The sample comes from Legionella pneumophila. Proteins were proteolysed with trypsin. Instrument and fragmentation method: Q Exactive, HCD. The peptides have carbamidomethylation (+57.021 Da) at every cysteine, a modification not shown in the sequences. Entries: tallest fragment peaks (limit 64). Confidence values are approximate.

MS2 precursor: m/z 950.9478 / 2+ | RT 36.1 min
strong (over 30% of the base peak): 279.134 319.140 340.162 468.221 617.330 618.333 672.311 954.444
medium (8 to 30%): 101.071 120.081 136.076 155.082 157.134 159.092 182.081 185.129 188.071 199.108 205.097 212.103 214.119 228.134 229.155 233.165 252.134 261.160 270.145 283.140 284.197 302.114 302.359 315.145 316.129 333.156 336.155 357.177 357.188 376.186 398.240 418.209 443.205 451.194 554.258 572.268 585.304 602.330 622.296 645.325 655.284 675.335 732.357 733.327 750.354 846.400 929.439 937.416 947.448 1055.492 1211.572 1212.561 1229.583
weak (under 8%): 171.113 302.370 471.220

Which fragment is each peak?
* 672.311 = y5
* 954.444 = y8
* 468.221 = internal QPNQ
* 340.162 = internal QPN
* 617.330 = a6
* 315.145 = y2-18
* 947.448 = b9
* 316.129 = y2-17
* 159.092 = Imm-W
* 205.097 = y1
* 645.325 = b6
* 655.284 = y5-17
* 120.081 = Imm-F
* 283.140 = internal PGQ
* 376.186 = b3
* 622.296 = internal PGQPNQ
* 333.156 = y2
* 101.071 = Imm-Q
* 929.439 = b9-18
* 732.357 = b7
* 1229.583 = b12
* 252.134 = internal PTA-18
* 937.416 = y8-17
* 233.165 = a2
* 1212.561 = b12-17
* 270.145 = internal PTA
* 261.160 = b2
* 846.400 = b8
* 572.268 = internal PTASNT
* 357.177 = internal PTAS
* 443.205 = y3-18
* 1055.492 = y9
* 1211.572 = b12-18
* 471.220 = internal PTASN

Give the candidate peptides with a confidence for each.
LFDPTASNTPGQPNQQW
Chance of being right: 99%